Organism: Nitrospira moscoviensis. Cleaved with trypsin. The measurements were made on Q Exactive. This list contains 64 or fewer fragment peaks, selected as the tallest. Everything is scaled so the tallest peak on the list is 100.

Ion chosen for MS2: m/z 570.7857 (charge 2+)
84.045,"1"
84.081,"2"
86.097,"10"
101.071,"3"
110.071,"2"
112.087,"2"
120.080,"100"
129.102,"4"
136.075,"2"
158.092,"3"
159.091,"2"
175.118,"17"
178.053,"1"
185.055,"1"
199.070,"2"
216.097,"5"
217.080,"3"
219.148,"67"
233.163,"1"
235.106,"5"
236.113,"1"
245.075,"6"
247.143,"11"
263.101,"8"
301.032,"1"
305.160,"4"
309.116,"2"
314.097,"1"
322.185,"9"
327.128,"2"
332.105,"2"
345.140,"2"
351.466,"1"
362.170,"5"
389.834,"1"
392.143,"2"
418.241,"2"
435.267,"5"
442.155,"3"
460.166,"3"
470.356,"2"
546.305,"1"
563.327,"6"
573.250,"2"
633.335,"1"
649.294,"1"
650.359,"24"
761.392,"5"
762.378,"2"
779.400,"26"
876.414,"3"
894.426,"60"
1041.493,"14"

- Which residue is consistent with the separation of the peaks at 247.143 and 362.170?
  The spacing comes out at 115.027. That corresponds to aspartate (D), residue mass 115.027.

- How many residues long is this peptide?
  Residues: 9.

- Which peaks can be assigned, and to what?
  175.118 y1 +R | 322.185 y2 +F | 435.267 y3 +I | 563.327 y4 +Q | 650.359 y5 +S | 779.400 y6 +E | 894.426 y7 +D | 1041.493 y8 +F | 247.143 b2 +VF | 362.170 b3 +D | 158.092 y1-17 | 305.160 y2-17 | 418.241 y3-17 | 546.305 y4-17 | 633.335 y5-17 | 761.392 y6-18 | 762.378 y6-17 | 876.414 y7-18 | 219.148 a2 | 199.070 internal ES-18 | 216.097 internal SQ | 217.080 internal ES | 235.106 internal FD-28 | 245.075 internal DE | 263.101 internal FD | 314.097 internal DES-18 | 327.128 internal ESQ-18 | 332.105 internal DES | 345.140 internal ESQ | 392.143 internal FDE | 460.166 internal DESQ | 84.045 imm(E-18) | 86.097 imm(L/I) | 101.071 imm(Q) | 112.087 imm(R-17) | 120.080 imm(F)

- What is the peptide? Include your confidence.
  VFDESQIFR 0.99

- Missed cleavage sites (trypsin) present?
  None were missed.

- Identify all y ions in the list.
  y1, y2, y3, y4, y5, y6, y7 and y8.

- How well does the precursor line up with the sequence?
  Referenced to the computed m/z of 570.7878, the error is -3.7 ppm.

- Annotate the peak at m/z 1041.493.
  The peak at m/z 1041.493 is the ion y8, which here means the last 8 residues (FDESQIFR), charge 1+.